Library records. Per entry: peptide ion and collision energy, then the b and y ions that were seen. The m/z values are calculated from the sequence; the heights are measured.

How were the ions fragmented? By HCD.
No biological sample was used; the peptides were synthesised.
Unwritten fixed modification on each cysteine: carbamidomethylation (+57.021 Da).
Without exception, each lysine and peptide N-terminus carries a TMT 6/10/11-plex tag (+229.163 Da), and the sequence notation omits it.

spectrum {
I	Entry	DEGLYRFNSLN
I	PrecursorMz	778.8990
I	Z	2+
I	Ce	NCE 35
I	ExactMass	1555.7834
#m/z	norm. int. %	annotation
133.0608	31.0	y(1)
246.1448	13.0	y(2)
333.1768	3.0	y(3)
345.1971	100.0	b(1)
474.2397	44.0	b(2)
482.2585	45.0	b(6)(2+)
531.2612	31.0	b(3)
555.7927	5.0	b(7)(2+)
594.2882	2.0	y(5)
612.8141	26.0	b(8)(2+)
644.3453	91.0	b(4)
656.3302	57.0	b(9)(2+)
712.8722	41.0	b(10)(2+)
750.3893	6.0	y(6)
807.4086	38.0	b(5)
913.4526	5.0	y(7)
963.5097	2.0	b(6)
1026.5367	2.0	y(8)
1083.5582	17.0	y(9)
1110.5781	2.0	b(7)
1212.6007	22.0	y(10)
1311.6531	7.0	b(9)
}

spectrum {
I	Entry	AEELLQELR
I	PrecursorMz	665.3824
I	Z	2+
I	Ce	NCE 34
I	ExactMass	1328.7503
#m/z	norm. int. %	annotation
175.1190	52.0	y(1)
288.2030	100.0	y(2)
301.2073	18.0	b(1)
430.2499	5.0	b(2)
545.3042	6.0	y(4)
559.2925	31.0	b(3)
672.3766	67.0	b(4)
771.4723	22.0	y(6)
785.4606	45.0	b(5)
900.5149	22.0	y(7)
913.5192	37.0	b(6)
1029.5575	16.0	y(8)
1042.5618	80.0	b(7)
1155.6459	20.0	b(8)
}

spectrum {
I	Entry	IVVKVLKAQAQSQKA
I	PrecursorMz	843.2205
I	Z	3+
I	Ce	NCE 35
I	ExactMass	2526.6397
#m/z	norm. int. %	annotation
343.2543	100.0	b(1)
442.3227	61.0	b(2)
447.3128	55.0	y(2)
449.8281	21.0	b(4)(2+)
499.3623	16.0	b(5)(2+)
541.3911	29.0	b(3)
555.9044	16.0	b(6)(2+)
575.3714	21.0	y(3)
662.4034	45.0	y(4)
709.4300	32.0	y(9)(2+)
734.5333	94.0	b(7)(2+)
765.9720	17.0	y(10)(2+)
770.0519	36.0	b(8)(2+)
790.4620	36.0	y(5)
834.0812	52.0	b(9)(2+)
861.4991	52.0	y(6)
869.5997	37.0	b(10)(2+)
898.6490	26.0	b(4)
933.6290	35.0	b(11)(2+)
989.5577	39.0	y(7)
994.1352	35.0	y(12)(2+)
997.7174	19.0	b(5)
1041.1743	21.0	b(13)(2+)
1043.6694	19.0	y(13)(2+)
1060.5948	46.0	y(8)
1093.2036	71.0	y(14)(2+)
1110.8015	18.0	b(6)
1417.8528	15.0	y(9)
}

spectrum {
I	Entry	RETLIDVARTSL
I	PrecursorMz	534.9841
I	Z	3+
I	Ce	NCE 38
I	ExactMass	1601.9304
#m/z	norm. int. %	annotation
132.1019	5.9	y(1)
193.6393	5.9	b(1)(2+)
219.1339	9.8	y(2)
258.1606	7.8	b(2)(2+)
308.6844	15.7	b(3)(2+)
365.2265	15.7	b(4)(2+)
421.7685	11.8	b(5)(2+)
476.2827	3.9	y(4)
479.2820	100.0	b(6)(2+)
528.8162	19.6	b(7)(2+)
547.3198	25.5	y(5)
564.3347	15.7	b(8)(2+)
616.3616	3.9	b(3)
646.3882	49.0	y(6)
729.4457	9.8	b(4)
761.4152	62.7	y(7)
874.4993	17.7	y(8)
957.5566	3.9	b(6)
987.5833	3.9	y(9)
1088.6310	3.9	y(10)
}

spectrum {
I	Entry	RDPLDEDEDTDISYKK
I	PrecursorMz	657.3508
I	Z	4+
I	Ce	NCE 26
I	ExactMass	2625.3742
#m/z	norm. int. %	annotation
251.1528	48.0	b(2)(2+)
356.2212	3.0	b(4)(2+)
376.2757	8.0	y(1)
413.7346	100.0	b(5)(2+)
448.8021	7.0	y(3)(2+)
478.2560	12.0	b(6)(2+)
492.3181	24.0	y(4)(2+)
501.2982	13.0	b(2)
535.7694	44.0	b(7)(2+)
548.8602	83.0	y(5)(2+)
600.2907	10.0	b(8)(2+)
606.3737	12.0	y(6)(2+)
708.3280	3.0	b(10)(2+)
709.3683	19.0	y(14)(3+)
714.4109	20.0	y(8)(2+)
751.0425	4.0	b(15)(3+)
765.8415	71.0	b(11)(2+)
778.9323	42.0	y(9)(2+)
822.3835	6.0	b(12)(2+)
836.4457	17.0	y(10)(2+)
865.8995	3.0	b(13)(2+)
900.9670	64.0	y(11)(2+)
958.4805	10.0	y(12)(2+)
1063.5490	38.0	y(14)(2+)
}

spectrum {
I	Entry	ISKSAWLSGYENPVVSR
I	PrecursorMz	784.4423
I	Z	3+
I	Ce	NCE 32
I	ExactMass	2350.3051
#m/z	norm. int. %	annotation
175.1190	28.0	y(1)
262.1510	12.0	y(2)
279.1739	1.0	y(5)(2+)
343.2543	23.0	b(1)
361.2194	8.0	y(3)
394.2757	12.0	b(3)(2+)
430.2863	7.0	b(2)
437.7917	23.0	b(4)(2+)
473.3103	70.0	b(5)(2+)
557.3406	36.0	y(5)
566.3500	100.0	b(6)(2+)
622.8920	60.0	b(7)(2+)
666.4080	32.0	b(8)(2+)
671.3835	38.0	y(6)
694.9188	40.0	b(9)(2+)
776.4504	24.0	b(10)(2+)
800.4261	18.0	y(7)
840.9717	45.0	b(11)(2+)
897.9932	64.0	b(12)(2+)
945.6133	11.0	b(5)
961.5203	7.0	y(15)(2+)
963.4894	14.0	y(8)
996.0538	8.0	b(14)(2+)
1005.0363	30.0	y(16)(2+)
1020.5109	42.0	y(9)
1089.1040	14.0	b(16)(2+)
1107.5430	88.0	y(10)
1131.6926	7.0	b(6)
1220.6270	42.0	y(11)
1244.7767	4.0	b(7)
1406.7063	21.0	y(12)
1477.7434	9.0	y(13)
1564.7754	12.0	y(14)
}

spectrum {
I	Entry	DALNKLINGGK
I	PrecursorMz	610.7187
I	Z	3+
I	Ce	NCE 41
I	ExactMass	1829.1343
#m/z	norm. int. %	annotation
345.1971	90.0	b(1)
376.2757	41.0	y(1)
416.2343	39.0	b(2)
433.2972	14.0	y(2)
490.3187	54.0	y(3)
500.8132	78.0	b(5)(2+)
529.3184	32.0	b(3)
557.3552	60.0	b(6)(2+)
594.3975	9.0	y(7)(2+)
604.3616	100.0	y(4)
613.8973	26.0	b(7)(2+)
643.3613	29.0	b(4)
651.4189	10.0	y(8)(2+)
670.9188	16.0	b(8)(2+)
699.4294	6.0	b(9)(2+)
707.9609	10.0	y(9)(2+)
717.4457	53.0	y(5)
727.9402	6.0	b(10)(2+)
743.4795	27.0	y(10)(2+)
830.5297	31.0	y(6)
1000.6191	8.0	b(5)
1113.7032	6.0	b(6)
}

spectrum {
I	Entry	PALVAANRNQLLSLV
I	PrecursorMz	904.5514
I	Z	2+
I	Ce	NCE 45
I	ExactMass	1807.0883
#m/z	norm. int. %	annotation
118.0863	2.0	y(1)
231.1703	12.0	y(2)
327.2230	9.0	b(1)
398.2601	100.0	b(2)
511.3441	87.0	b(3)
511.8191	6.0	b(8)(2+)
568.8405	9.0	b(9)(2+)
610.4125	66.0	b(4)
632.8698	13.0	b(10)(2+)
681.4497	56.0	b(5)
689.4119	3.0	b(11)(2+)
745.9539	4.0	b(12)(2+)
752.4868	33.0	b(6)
866.5297	13.0	b(7)
942.5731	4.0	y(8)
1056.6160	3.0	y(9)
1127.6531	4.0	y(10)
1136.6737	5.0	b(9)
1198.6902	10.0	y(11)
1297.7587	7.0	y(12)
1410.8428	4.0	y(13)
}

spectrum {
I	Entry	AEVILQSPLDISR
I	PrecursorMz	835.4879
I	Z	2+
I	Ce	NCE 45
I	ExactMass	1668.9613
#m/z	norm. int. %	annotation
175.1190	54.0	y(1)
262.1510	13.0	y(2)
301.2073	36.0	b(1)
375.2350	65.0	y(3)
430.2499	100.0	b(2)
490.2620	6.0	y(4)
529.3184	71.0	b(3)
642.4024	55.0	b(4)
700.3988	10.0	y(6)
755.4865	23.0	b(5)
787.4308	4.0	y(7)
883.5450	5.0	b(6)
1028.5735	5.0	y(9)
1141.6576	3.0	y(10)
1240.7260	2.0	y(11)
}